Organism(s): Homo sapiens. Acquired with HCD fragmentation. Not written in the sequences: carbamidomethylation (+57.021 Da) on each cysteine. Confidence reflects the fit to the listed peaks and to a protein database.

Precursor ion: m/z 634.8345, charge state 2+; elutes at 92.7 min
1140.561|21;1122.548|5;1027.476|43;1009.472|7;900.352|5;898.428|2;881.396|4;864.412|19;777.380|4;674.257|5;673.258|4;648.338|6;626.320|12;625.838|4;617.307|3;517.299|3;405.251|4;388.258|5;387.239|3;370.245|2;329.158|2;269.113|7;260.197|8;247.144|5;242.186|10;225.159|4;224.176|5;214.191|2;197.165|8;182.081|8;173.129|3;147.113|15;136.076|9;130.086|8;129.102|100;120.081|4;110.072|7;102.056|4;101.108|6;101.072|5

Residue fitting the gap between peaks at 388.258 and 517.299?
The observed gap, 129.041, agrees with the residue mass of glutamate (E), 129.043.

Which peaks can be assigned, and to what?
147.11,y1 +K
260.20,y2 +L
388.26,y3 +Q
517.30,y4 +E
648.34,y5 +M
777.38,y6 +E
864.41,y7 +S
1027.48,y8 +Y
1140.56,y9 +L
242.19,b2 +KL
405.25,b3 +Y
1009.47,b8
1122.55,b9 +L
129.10,y1-H2O
130.09,y1-NH3
370.25,y3-H2O
224.18,b2-H2O
225.16,b2-NH3
387.24,b3-H2O
101.11,a1
214.19,a2
626.32,precursor-NH3²⁺
101.07,imm(Q)
102.06,imm(E)
136.08,imm(Y)

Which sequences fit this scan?
1) KLYSEMEQLK (confidence 0.99)